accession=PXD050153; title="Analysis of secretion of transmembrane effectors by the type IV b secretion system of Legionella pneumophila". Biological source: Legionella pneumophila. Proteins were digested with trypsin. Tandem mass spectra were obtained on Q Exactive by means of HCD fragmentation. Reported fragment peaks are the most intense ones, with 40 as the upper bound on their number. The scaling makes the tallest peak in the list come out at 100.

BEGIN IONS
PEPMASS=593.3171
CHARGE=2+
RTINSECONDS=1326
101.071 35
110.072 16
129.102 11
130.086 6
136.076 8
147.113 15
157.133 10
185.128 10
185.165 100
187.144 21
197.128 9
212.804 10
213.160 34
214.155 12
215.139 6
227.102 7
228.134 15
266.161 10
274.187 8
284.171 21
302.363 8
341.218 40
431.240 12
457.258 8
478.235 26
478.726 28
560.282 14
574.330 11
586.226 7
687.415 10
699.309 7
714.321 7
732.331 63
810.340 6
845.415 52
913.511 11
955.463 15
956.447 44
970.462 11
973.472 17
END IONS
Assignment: LVQLGDEFHK (near certain, 99%)
Modifications: none
Precursor mass error: +0.6 ppm
Share of listed intensity explained: 76%
Cleavages seen: 7 of 9
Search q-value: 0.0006
Protein's organism: Legionella pneumophila
Measured neutral mass: 1184.620 Da
Residues whose order the peaks leave open: L1-V2, G5-D6
Ions assigned:
147.113: y1
284.171: y2
431.240: y3
560.282: y4
732.331: y6
845.415: y7
973.472: y8
213.160: b2
341.218: b3
129.102: y1-H2O
130.086: y1-NH3
266.161: y2-H2O
714.321: y6-H2O
955.463: y8-H2O
956.447: y8-NH3
478.235: y8-H2O^2
478.726: y8-NH3^2
185.165: a2
228.134: int VQ
101.071: imm(Q)
110.072: imm(H)